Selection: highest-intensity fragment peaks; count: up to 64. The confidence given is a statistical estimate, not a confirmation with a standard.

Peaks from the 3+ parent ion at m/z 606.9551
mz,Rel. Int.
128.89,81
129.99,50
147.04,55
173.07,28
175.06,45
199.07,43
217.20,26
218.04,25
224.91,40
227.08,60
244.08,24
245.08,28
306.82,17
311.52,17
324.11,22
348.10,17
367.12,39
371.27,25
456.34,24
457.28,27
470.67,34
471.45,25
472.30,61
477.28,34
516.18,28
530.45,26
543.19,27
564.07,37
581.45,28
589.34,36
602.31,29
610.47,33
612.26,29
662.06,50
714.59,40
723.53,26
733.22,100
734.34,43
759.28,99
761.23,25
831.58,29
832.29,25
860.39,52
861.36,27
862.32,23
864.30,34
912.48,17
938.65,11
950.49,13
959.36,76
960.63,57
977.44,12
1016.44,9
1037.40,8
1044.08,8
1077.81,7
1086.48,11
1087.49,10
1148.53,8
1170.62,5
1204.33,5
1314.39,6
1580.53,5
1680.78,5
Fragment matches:
ion	m/z
y1	147.04
y5++	245.08
y7	733.22
y7++	367.12
y9	959.36
y16++	831.58
b4	472.30
b7	759.28
b8	860.39
b10	1086.48
b6-H2O	612.26
a6	602.31
a1 or y1-H2O	128.89
y7 isotope	734.34
b8 isotope	861.36
Call: READGTETPEPFAAEAK (99%)
PTMs: none
Chemical formula: C77H119N21O30
Theoretical neutral mass: 1817.8432 Da
Error: +0.2 ppm
Explained intensity: 39%
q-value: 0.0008
Precursor neutral mass: 1817.843 Da
Residues the ladder does not order: E2-D4, G5-E7, P9-E10, P11-F12, A13-A16

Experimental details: Organism(s): Xenopus laevis. Conditions of this sample: material: egg extract; extract: biotinylated H3.3 N-terminal tail peptide pull-down, streptavidin beads. enzyme=trypsin. Acquired on Orbitrap Fusion with HCD. Low-resolution MS/MS; allow 0.5 m/z on fragment masses.